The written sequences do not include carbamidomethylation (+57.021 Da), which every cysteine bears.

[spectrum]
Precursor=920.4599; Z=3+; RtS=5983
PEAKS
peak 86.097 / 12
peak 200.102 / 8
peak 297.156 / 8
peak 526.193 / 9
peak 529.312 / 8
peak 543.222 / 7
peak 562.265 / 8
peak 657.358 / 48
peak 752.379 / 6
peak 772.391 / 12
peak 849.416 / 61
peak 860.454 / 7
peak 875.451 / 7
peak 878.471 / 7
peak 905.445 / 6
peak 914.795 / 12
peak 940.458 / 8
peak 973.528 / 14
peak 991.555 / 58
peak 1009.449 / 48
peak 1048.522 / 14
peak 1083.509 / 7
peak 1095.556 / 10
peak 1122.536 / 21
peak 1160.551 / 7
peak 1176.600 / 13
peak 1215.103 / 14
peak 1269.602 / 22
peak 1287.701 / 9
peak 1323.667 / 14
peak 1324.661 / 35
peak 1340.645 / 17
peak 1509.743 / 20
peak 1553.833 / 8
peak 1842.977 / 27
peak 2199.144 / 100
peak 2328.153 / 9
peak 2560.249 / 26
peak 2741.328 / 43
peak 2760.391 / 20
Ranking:
* QAMTEPSIVGVHWFQYLDQPVTGR, probability 90%
Mods: none
Formula: C125H187N33O36S
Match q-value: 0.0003
Source protein: Beta-agarase (PS683_00432, A0A5E6MRC0)
Residues: 662-685
Taxon: Pseudomonas fluorescens
Order taken from the database: Q1-A2, T4-E5, P6-H12, Y16-L17, V21-R24
Annotated peaks: 86.097 (L/I immonium), 200.102 (b2+), 529.312 (y5+), 543.222 (b5-H2O+), 657.358 (y6+), 772.391 (y7+), 914.795 (prec-NH3+++), 940.458 (b9-NH3+), 1048.522 (y9+), 1095.556 (b11-H2O+), 1176.600 (y10+), 1215.103 (y21++), 1323.667 (y11+), 1509.743 (y12+), 2199.144 (y19+), 2328.153 (b20+), 2560.249 (y22+)

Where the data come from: Organism of origin: Pseudomonas fluorescens. The digestion used trypsin. The instrument was TripleTOF 6600.